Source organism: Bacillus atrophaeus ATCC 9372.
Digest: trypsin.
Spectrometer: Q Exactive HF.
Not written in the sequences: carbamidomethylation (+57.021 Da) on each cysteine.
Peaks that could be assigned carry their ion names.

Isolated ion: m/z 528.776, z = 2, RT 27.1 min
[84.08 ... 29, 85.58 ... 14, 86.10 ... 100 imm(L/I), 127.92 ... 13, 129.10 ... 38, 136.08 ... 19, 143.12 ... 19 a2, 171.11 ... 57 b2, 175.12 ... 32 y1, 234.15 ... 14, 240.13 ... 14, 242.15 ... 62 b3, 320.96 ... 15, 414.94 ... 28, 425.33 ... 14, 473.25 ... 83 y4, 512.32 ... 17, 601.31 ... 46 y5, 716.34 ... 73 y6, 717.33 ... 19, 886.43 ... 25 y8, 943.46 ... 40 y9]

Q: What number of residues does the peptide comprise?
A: Length: 10 residues.

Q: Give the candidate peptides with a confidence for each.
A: {"IGAVDQPSNR": "high"}